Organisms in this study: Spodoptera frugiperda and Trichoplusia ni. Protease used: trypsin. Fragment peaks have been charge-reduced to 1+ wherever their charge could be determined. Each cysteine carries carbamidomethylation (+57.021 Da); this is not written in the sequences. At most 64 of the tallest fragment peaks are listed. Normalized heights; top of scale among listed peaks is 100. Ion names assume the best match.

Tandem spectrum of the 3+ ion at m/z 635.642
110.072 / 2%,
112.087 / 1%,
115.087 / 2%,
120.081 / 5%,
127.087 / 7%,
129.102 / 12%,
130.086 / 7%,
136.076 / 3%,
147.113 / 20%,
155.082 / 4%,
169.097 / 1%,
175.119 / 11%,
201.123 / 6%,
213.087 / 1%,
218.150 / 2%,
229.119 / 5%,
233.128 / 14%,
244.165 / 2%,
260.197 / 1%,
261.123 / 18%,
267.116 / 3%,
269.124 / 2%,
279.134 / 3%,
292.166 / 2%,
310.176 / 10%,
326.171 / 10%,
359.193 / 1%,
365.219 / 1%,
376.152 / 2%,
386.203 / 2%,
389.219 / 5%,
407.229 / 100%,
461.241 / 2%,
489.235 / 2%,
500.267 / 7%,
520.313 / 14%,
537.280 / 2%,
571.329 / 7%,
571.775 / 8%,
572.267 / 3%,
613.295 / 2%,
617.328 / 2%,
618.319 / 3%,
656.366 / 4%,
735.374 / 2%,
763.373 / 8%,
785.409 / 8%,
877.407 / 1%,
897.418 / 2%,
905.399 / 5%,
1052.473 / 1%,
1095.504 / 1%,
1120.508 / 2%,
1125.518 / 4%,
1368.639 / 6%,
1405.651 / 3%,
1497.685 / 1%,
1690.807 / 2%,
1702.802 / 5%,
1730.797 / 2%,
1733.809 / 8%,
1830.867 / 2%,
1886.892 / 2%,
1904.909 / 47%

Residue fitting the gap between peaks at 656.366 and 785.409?
The gap comes to 129.043. The residue that fits is glutamate (E), residue mass 129.043.

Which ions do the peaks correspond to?
112.087 imm R-NH3, 127.087 a2, 155.082 b2, 175.119 y1, 500.267 y4, 537.280 b5, 571.775 y9++, 656.366 y5, 735.374 a7, 763.373 b7, 785.409 y6, 897.418 y7-NH3, 1120.508 b10, 1125.518 y9-NH3, 1368.639 y11, 1405.651 b12, 1497.685 y12, 1702.802 a15, 1730.797 b15, 1733.809 y14-NH3, 1830.867 y15-NH3, 1904.909 p

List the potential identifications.
  GPPREPEPMEERPPMR, probability 99%

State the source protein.
Plasminogen activator inhibitor 1 RNA-binding protein (LOC118266810, A0A2H1WD76, Spodoptera frugiperda), residues 356 to 371.

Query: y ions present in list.
y1, y4, y5, y6, y9, y11 and y12.